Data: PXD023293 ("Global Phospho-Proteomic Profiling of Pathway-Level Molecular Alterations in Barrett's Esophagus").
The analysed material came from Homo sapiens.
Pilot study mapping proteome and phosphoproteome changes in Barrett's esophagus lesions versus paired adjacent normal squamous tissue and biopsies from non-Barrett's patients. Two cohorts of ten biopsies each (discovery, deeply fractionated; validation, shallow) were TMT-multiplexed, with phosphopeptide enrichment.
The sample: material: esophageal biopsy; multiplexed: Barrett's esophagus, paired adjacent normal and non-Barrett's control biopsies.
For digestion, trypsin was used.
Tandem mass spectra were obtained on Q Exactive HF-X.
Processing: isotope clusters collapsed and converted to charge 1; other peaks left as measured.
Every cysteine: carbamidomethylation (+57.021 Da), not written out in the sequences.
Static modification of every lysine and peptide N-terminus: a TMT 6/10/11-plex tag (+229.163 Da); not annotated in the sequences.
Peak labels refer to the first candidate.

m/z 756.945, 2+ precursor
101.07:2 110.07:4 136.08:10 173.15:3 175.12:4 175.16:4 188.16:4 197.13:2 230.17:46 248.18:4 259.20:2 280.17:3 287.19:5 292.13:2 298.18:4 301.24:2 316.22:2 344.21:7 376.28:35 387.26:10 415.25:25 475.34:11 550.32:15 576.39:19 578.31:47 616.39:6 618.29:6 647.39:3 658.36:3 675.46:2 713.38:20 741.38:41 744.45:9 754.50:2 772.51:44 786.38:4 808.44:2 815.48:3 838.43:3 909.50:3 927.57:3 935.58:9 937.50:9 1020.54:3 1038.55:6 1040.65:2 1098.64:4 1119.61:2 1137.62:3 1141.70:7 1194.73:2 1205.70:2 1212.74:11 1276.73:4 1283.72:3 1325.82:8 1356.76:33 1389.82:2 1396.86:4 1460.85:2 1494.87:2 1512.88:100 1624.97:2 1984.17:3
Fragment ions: 376.28: y1 +K, 475.34: y2 +V, 576.39: y3 +T, 675.46: y4 +V, 772.51: y5 +P, 935.58: y6 +Y, 1098.64: y7 +Y, 287.19: b1 +G, 344.21: b2 +G, 415.25: b3 +A, 578.31: b4 +Y, 741.38: b5 +Y, 838.43: b6 +P, 937.50: b7 +V, 1038.55: b8 +T, 1137.62: b9 +V, 754.50: y5-H2O, 1020.54: b8-H2O, 1119.61: b9-H2O, 259.20: a1, 316.22: a2, 387.26: a3, 550.32: a4, 713.38: a5, 909.50: a7, 1512.88: precursor, 197.13: int PV, 280.17: int PVT-H2O, 292.13: int GAY, 298.18: int PVT, 136.08: imm(Y), 230.17: intact tag
Putative peptide: GGAYYPVTVK (0.99)
Intensity explained: 76% | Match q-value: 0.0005 | Protein match: Methylcrotonoyl-CoA carboxylase beta chain, mitochondrial (MCCC2, Q9HCC0) | Residues: 142-151 | Taxon: Homo sapiens | Precursor neutral mass: 1511.875 Da